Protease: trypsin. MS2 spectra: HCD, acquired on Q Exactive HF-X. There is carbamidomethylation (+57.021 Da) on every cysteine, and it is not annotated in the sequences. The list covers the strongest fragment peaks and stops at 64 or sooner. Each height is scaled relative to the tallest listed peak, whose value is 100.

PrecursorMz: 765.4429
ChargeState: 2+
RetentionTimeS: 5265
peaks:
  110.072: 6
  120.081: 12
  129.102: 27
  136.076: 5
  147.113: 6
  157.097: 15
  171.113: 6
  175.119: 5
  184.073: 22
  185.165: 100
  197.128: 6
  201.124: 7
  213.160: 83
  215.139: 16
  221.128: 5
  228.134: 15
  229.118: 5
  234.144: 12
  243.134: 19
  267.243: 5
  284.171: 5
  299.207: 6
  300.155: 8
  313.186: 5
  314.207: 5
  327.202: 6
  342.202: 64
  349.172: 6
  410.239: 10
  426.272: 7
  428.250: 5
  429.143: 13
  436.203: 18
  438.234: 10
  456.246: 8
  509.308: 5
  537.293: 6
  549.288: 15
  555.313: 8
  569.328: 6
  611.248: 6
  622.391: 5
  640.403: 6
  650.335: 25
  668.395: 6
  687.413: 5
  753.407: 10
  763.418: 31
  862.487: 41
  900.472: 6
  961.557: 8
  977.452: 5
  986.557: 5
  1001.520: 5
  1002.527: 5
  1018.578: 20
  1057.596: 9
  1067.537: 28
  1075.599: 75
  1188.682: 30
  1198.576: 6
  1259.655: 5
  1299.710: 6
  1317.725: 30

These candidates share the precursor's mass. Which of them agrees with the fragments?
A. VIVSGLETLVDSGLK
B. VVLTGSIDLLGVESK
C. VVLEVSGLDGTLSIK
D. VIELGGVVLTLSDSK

Choose D, VIELGGVVLTLSDSK. Series b and y, matched ions: 3 for A, 2 for B, 1 for C and 17 for D.

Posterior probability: 99%
Assigned peaks:
185.165,a2
213.160,b2
1075.599,y11
342.202,b3
862.487,y8
763.418,y7
1317.725,y13
1188.682,y12
129.102,y1-H2O
650.335,y6
1018.578,y10
243.134,IE internal
436.203,y4
215.139,LT internal
228.134,LGG internal
549.288,y5
157.097,GV internal
234.144,y2
1057.596,y11-H2O
961.557,y9
300.155,ELG internal
201.124,LS internal
668.395,b7
171.113,LG internal
569.328,b6
197.128,LT-H2O internal
147.113,y1
349.172,y3
1299.710,y13-H2O
640.403,a7
327.202,LGGV internal
313.186,GGVV internal
314.207,a3